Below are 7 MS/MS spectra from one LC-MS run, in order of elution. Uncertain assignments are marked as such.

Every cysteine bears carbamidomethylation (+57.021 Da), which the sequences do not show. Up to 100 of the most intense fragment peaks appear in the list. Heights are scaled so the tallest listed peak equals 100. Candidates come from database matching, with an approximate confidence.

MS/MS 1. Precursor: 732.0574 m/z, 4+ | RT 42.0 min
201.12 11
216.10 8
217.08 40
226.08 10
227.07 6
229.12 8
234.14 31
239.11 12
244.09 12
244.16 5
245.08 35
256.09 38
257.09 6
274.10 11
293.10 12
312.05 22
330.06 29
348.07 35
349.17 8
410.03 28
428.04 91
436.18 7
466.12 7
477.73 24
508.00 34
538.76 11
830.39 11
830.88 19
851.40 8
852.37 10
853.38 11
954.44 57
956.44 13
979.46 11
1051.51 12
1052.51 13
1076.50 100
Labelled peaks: no ion series assigned
Candidate peptides: unknown

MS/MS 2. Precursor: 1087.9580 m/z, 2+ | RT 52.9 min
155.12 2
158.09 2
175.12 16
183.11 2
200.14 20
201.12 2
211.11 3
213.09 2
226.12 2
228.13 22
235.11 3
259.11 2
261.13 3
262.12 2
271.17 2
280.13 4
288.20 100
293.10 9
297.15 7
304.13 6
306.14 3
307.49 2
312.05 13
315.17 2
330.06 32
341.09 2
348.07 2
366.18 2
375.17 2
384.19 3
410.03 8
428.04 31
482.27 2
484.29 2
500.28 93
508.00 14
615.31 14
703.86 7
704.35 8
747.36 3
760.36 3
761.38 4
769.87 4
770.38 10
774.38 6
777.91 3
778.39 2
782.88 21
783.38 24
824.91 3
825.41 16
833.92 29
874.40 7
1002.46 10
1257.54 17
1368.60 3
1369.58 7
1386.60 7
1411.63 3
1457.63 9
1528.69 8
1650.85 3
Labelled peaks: y1-NH3 158.09 | y1 175.12 | LS-H2O internal 183.11 | a2 200.14 | LS internal 201.12 | b2-NH3 211.11 | DP internal 213.09 | b2 228.13 | SF internal 235.11 | y2-NH3 271.17 | y2 288.20 | b3-H2O 297.15 | SFA internal 306.14 | b3 315.17 | b4-H2O 384.19 | y4-H2O 482.27 | y4 500.28 | y5 615.31 | y7-NH3 825.41 | y8 1002.46 | y11-H3PO4 1257.54 | y12-H3PO4 1386.60 | y13-H3PO4 1457.63
Candidate peptides:
1) NLSSFAAEGS[+79.9663]ECQVDPDLR - very strong, 99%
Error: +1.2 ppm

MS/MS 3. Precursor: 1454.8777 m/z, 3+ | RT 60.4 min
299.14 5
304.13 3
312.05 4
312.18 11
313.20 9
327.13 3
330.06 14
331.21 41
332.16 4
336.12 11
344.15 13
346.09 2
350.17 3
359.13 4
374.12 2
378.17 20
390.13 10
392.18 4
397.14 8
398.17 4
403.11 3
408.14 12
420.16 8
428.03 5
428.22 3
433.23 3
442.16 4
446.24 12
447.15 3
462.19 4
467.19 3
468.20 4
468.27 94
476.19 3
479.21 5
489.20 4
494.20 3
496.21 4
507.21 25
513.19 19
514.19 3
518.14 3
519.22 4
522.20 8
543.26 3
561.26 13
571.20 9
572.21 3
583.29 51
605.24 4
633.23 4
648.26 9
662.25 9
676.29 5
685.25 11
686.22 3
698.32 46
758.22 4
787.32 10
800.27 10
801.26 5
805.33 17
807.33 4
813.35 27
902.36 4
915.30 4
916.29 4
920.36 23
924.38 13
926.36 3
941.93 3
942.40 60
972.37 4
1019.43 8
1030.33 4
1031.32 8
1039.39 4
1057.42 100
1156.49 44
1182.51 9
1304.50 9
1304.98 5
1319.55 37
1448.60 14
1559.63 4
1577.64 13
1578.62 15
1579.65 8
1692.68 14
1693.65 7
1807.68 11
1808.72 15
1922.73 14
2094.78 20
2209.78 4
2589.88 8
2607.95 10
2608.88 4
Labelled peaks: YY-CO internal 299.14 | y2 312.18 | GVR internal 313.20 | YY internal 327.13 | YDG internal 336.12 | DVE internal 344.15 | DDD internal 346.09 | a3 350.17 | DGW internal 359.13 | DEE internal 374.12 | b3 378.17 | EYD-H2O internal 390.13 | VEY internal 392.18 | y7-H2O^2 398.17 | DGDD internal 403.11 | EYD internal 408.14 | DGVR internal 428.22 | y4 468.27 | a4 479.21 | b4-H2O 489.20 | b4 507.21 | PNGED internal 513.19 | YDGW internal 522.20 | YYED internal 571.20 | y5 583.29 | y6 698.32 | y7 813.35 | y8-H2O 924.38 | y8 942.40 | y9 1057.42 | y10 1156.49 | y11 1319.55 | y12 1448.60 | y13-H2O 1559.63 | y13 1577.64 | y14 1692.68 | y15 1807.68 | y16 1922.73 | y18 2094.78 | y19 2209.78
Candidate peptides:
1) YDVEYDGWGTYYEDPNGEDGDDDDEEYVDEDDDGVRH - very strong, 99%
Error: +2.3 ppm; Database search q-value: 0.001

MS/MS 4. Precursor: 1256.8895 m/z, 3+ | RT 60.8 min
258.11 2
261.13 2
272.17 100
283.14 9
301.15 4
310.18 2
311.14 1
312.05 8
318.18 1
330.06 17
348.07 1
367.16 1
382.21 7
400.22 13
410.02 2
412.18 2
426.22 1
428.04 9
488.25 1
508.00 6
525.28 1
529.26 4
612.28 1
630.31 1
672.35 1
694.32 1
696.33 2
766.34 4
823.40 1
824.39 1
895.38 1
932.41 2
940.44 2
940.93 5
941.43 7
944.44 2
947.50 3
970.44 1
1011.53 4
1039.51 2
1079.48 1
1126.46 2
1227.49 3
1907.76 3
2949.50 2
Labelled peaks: y2 272.17 | b3-H2O 283.14 | b3 301.15 | YF internal 311.14 | FVA internal 318.18 | b4-H2O 382.21 | b4 400.22 | TYF internal 412.18 | y4 488.25 | b5 529.26 | b6 630.31 | y6 766.34 | y7 895.38 | b8 940.44 | b9 1039.51 | y10 1227.49 | y16 1907.76
Candidate peptides:
1) DGKVETYFVALDETGHVMNSGYQTCAEYDTDPR - strong, 90%
Error: +2.9 ppm; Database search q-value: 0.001

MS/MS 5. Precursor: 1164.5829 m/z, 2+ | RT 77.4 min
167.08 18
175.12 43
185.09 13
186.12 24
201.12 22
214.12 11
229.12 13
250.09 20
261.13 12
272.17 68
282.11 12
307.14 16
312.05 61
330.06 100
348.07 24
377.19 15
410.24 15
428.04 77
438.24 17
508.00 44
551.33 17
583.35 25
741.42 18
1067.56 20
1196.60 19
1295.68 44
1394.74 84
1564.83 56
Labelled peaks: y1 175.12 | b5-H3PO4 438.24 | b6-H3PO4 551.33 | y5 583.35 | y7 741.42 | y9 1067.56 | y10 1196.60 | y11 1295.68 | y12 1394.74 | y14 1564.83
Candidate peptides:
1) AS[+79.9663]PSLLDGIVVEYYGTPTPLR - weak, 60%
2) ASPS[+79.9663]LLDGIVVEYYGTPTPLR - weak, 40%
The fragments leave the site open.

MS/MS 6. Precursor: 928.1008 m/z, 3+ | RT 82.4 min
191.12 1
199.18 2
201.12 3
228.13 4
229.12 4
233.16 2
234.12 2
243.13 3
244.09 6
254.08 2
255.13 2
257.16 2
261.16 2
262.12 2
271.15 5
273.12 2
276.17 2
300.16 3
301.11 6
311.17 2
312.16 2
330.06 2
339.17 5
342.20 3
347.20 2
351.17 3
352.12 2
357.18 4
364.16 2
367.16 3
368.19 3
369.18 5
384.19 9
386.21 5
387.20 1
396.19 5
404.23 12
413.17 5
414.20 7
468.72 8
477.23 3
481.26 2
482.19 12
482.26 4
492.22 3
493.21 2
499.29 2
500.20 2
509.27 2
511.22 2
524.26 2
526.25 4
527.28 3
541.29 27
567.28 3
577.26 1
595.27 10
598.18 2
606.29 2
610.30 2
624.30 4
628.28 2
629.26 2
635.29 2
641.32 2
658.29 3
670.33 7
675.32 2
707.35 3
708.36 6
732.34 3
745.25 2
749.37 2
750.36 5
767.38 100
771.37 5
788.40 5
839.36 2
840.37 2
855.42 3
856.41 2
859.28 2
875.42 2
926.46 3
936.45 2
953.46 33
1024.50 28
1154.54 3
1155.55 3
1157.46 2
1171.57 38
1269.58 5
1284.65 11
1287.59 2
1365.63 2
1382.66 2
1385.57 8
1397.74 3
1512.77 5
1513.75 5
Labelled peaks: DI-CO internal 201.12 | b3 228.13 | DI internal 229.12 | IF-CO internal 233.16 | NF-CO internal 234.12 | EL internal 243.13 | GGE internal 244.09 | IF internal 261.16 | NF internal 262.12 | y5^2 271.15 | y2 276.17 | GEL internal 300.16 | GGGE internal 301.11 | ELN-H2O internal 339.17 | IDL internal 342.20 | y3 347.20 | ELN internal 357.18 | PEH internal 364.16 | y7^2 384.19 | a5 386.21 | y4-NH3 387.20 | b5-H2O 396.19 | y4 404.23 | b5 414.20 | y8-NH3^2 468.72 | y8^2 477.23 | PEHGA internal 492.22 | b6-H2O 509.27 | y5-NH3 524.26 | y5 541.29 | b7-NH3 624.30 | b7 641.32 | y6 670.33 | y7-H2O 749.37 | y7-NH3 750.36 | y7 767.38 | b8-NH3 771.37 | b8 788.40 | b9 875.42 | y8 953.46 | y9 1024.50 | y10-NH3 1154.54 | b11 1157.46 | y10 1171.57 | y22-NH3^2 1269.58 | y11 1284.65 | b13-H3PO4 1287.59 | b13 1385.57 | y12 1397.74 | y13 1512.77 | b15-H3PO4 1513.75
Candidate peptides:
1) LGGGELNFSS[+79.9663]DIDLIFAWPEHGATR - moderate, 75%
2) LGGGELNFS[+79.9663]SDIDLIFAWPEHGATR - very weak, 20%
The fragments leave the site open.
Organism: Klebsiella pneumoniae

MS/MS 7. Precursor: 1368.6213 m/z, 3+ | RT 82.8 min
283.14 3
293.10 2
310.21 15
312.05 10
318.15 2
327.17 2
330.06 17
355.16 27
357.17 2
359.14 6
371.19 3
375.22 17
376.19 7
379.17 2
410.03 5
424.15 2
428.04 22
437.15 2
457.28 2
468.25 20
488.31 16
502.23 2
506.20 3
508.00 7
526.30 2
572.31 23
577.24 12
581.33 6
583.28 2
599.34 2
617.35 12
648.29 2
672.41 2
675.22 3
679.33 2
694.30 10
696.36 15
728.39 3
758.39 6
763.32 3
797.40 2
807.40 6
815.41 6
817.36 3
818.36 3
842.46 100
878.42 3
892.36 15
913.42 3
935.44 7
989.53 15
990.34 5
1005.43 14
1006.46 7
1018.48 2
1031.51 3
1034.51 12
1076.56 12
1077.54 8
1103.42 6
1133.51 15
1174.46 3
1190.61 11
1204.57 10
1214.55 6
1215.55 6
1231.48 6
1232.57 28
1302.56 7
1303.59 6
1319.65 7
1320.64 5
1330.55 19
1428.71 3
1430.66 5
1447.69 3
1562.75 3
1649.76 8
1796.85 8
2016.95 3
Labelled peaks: PVL internal 310.21 | PQE internal 355.16 | DWG internal 359.14 | QEL internal 371.19 | y3 375.22 | LFD internal 376.19 | PSGH internal 379.17 | PVLF internal 457.28 | PQEL internal 468.25 | y4 488.31 | FPQE internal 502.23 | FDWG internal 506.20 | PVLFD internal 572.31 | b6-H3PO4 577.24 | PQELL internal 581.33 | y5-H2O 599.34 | y5 617.35 | b6 675.22 | PSGHWE internal 694.30 | PQELLD internal 696.36 | y6-NH3 728.39 | PVLFDW internal 758.39 | b7-H3PO4 763.32 | y7 842.46 | b8-H3PO4 892.36 | y8 989.53 | b8 990.34 | b9-H3PO4 1005.43 | y9 1076.56 | b9 1103.42 | b11-H3PO4 1133.51 | b10 1174.46 | y10 1190.61 | b11 1231.48 | b12-H3PO4 1232.57 | y11 1319.65 | b12 1330.55 | b14-H3PO4 1428.71 | y12-NH3 1430.66 | y12 1447.69 | y13 1562.75 | y14 1649.76 | y15 1796.85 | y17 2016.95
Candidate peptides:
1) DT[+79.9663]PSGHWEIAGVPVLFDWGYFSDQENSFPQELLDK - moderate, 65%
2) DTPS[+79.9663]GHWEIAGVPVLFDWGYFSDQENSFPQELLDK - very weak, 35%
The fragments leave the site open.
Organism: Klebsiella pneumoniae

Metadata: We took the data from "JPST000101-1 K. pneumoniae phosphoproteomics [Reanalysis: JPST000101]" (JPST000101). The sample was prepared from Klebsiella pneumoniae. Sample conditions: extract: phosphopeptide enrichment. The sample was digested using trypsin. The spectra were recorded on TripleTOF 5600.